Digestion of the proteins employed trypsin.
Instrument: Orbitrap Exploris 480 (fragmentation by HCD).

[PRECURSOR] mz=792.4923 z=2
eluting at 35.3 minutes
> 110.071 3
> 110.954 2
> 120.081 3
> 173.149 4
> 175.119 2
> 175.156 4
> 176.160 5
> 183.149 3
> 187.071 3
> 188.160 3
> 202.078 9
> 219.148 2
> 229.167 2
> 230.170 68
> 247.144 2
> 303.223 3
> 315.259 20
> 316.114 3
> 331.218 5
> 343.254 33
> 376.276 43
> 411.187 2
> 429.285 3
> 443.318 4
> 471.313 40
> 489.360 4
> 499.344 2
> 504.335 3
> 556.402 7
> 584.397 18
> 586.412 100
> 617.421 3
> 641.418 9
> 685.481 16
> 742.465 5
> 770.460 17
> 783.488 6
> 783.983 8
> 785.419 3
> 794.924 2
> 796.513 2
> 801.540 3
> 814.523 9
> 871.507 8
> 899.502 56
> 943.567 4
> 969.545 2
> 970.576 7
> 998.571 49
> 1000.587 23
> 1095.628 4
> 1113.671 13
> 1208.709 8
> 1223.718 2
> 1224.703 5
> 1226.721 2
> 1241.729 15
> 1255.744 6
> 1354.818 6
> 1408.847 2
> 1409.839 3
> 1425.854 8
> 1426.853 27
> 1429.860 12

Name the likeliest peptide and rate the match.
[+229.1629]-IQLGQ[+0.9840]EVPIK[+229.1629] [high]

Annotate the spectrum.
int. GQ[+0.9840] at 187.07; intact tag at 230.17; a_1 at 315.26; int. GQ[+0.9840]E at 316.11; b_1 at 343.25; y_1 at 376.28; a_2 at 443.32; b_2 at 471.31; y_2 at 489.36; a_3 at 556.40; b_3 at 584.40; y_3 at 586.41; b_4 at 641.42; y_4 at 685.48; a_5 at 742.47; b_5 at 770.46; parent-H2O²⁺ at 783.49; parent-NH3²⁺ at 783.98; y_5-H2O at 796.51; y_5 at 814.52; a_6 at 871.51; b_6 at 899.50; y_6 at 943.57; a_7 at 970.58; b_7 at 998.57; y_7 at 1000.59; b_8 at 1095.63; y_8 at 1113.67; b_9 at 1208.71; y_9-H2O at 1223.72; y_9-NH3 at 1224.70; y_9 at 1241.73

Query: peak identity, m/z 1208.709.
m/z 1208.709 is due to b_9, that is, the first 9 residues (IQLGQEVPI), charge 1+.

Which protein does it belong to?
RND transporter (AOB46_13460, A0A0N0ZU28, Chryseobacterium indologenes), residues 215 to 224; number of other genes with the same peptide: 3.